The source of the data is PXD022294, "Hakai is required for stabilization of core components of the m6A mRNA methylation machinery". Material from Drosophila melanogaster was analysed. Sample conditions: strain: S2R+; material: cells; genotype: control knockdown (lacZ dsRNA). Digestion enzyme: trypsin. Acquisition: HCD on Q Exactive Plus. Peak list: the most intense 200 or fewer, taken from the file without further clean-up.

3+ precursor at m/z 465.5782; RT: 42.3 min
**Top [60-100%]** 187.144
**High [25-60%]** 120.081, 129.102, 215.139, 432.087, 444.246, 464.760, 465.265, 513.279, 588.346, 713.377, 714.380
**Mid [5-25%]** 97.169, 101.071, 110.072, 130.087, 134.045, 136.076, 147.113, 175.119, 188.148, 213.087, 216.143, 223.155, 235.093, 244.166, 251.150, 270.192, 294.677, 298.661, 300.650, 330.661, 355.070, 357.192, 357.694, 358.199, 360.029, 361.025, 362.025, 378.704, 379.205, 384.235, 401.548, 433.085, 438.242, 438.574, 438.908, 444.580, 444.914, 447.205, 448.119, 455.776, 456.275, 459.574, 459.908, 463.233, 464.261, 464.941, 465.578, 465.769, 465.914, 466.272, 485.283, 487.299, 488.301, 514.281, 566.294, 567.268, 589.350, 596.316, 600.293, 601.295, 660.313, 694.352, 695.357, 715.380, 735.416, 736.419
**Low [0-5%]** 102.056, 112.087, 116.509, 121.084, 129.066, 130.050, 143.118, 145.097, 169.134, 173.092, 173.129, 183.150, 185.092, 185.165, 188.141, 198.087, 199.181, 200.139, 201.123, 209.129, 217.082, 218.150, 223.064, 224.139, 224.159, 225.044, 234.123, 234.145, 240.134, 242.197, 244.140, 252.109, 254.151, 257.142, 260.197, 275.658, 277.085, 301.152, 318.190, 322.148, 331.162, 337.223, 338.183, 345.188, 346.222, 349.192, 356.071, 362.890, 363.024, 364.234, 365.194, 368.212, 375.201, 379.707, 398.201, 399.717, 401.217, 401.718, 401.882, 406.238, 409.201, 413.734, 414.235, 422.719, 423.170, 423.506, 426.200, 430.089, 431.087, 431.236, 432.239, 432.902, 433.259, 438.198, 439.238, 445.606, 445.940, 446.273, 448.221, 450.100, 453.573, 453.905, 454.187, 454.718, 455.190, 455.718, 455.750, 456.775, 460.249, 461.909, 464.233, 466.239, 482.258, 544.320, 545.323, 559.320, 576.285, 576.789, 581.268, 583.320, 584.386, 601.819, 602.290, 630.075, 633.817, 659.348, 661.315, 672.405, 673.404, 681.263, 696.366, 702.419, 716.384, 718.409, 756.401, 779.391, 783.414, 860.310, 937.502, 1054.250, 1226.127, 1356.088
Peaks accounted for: y(1) +K (147.113) | y(2) +P (244.166) | y(4) +SR (487.299) | y(5) +T (588.346) | y(5) 2+ (294.677) | y(6) +F (735.416) | y(6) 2+ (368.212) | b(2) +RI (270.192) | b(3) +N (384.235) | b(4) +E (513.279) | b(4) 2+ (257.142) | b(5) +M[Oxidation] (660.313) | b(5) 2+ (330.661) | b(7) 2+ +FT (454.718) | b(9) 2+ +SR (576.285) | y(1)-H2O (129.102) | y(1)-NH3 (130.087) | b(5)-CH4SO (596.316) | b(5)-NH3 2+ (322.148) | a(2) (242.197) | a(4) (485.283) | precursor-CH4SO 3+ (444.246) | precursor-H2O 3+ (459.574) | precursor 3+ (465.578) | int. TSR (345.188) | imm E (102.056) | imm R-NH3 (112.087) | imm F (120.081) | imm F M+1 (121.084) | b(5) 2+ M+1 (331.162) | precursor-CH4SO 3+ M+1 (444.580) | precursor-CH4SO 3+ M+2 (444.914) | precursor-H2O 3+ M+1 (459.908) | precursor 3+ M+1 (465.914) | y(4) M+1 (488.301) | b(4) M+1 (514.281) | b(9) 2+ M+1 (576.789) | y(5) M+1 (589.350) | b(5) M+1 (661.315) | y(6) M+1 (736.419)
Leading candidate: RINEM[Oxidation]FTSRPK - 99%
PTMs: oxidation on M5
Elemental formula: C59H99N19O18S
Calculated mass: 1393.7136 Da
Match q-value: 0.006
Measured neutral mass: 1393.713 Da